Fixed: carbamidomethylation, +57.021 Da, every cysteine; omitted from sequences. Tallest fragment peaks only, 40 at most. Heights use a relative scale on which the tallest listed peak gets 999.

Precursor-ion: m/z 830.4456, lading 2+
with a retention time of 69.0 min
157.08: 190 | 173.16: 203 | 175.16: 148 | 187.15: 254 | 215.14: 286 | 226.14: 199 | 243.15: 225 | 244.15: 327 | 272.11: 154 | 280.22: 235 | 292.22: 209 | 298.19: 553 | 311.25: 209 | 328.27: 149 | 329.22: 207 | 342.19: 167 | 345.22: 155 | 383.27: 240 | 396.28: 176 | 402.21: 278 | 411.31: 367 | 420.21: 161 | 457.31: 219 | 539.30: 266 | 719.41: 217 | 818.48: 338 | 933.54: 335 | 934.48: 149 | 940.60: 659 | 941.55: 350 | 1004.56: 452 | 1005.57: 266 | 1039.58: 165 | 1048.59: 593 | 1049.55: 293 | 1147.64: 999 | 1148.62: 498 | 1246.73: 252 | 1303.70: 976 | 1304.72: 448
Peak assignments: {"157.08": "b2", "175.16": "y1", "215.14": "y2-NH3", "226.14": "b3-H2O", "244.15": "b3", "328.27": "y3-NH3", "329.22": "a4", "345.22": "y3", "396.28": "b5-H2O", "719.41": "y6", "818.48": "y7", "933.54": "y8", "934.48": "y8 iso1", "1048.59": "y9", "1049.55": "y9 iso1", "1147.64": "y10", "1148.62": "y10 iso1", "1246.73": "y11", "1303.70": "y12", "1304.72": "y12 iso1"}
Potential peptides:
  VGSLGVVDDVTCLLGR [99%]
Modifications: only the fixed ones
Formula: C70H122N20O24S
Mass error: +6.3 ppm
Backbone bonds with an ion: 11 of 15
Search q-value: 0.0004
Source protein: Chaperonin HSP60, mitochondrial (Tb06.4F7.210, Q586A7)
Residues: 310-325
Organism: Trypanosoma brucei
Neutral mass: 1658.877 Da

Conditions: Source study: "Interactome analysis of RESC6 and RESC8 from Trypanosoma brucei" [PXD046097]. Species: Trypanosoma brucei. Biotin labelling (100 µM, 20 min), mitochondrial isolation, streptavidin bead pulldown, SDS-aided on-bead precipitation and trypsin digestion; nano-LC on a 65 cm CSH C18 column, Orbitrap Fusion Lumos, DDA with HCD and ion trap MS2. Experimental condition: strain: procyclic form 29-13; material: mitochondrial extract; extract: streptavidin pulldown of biotinylated proteins; genotype: RESC8-TurboID, RESC14 RNAi. Digestion protease: trypsin. These are HCD spectra acquired on Orbitrap Fusion Lumos. Fragment tolerance: 0.5 m/z.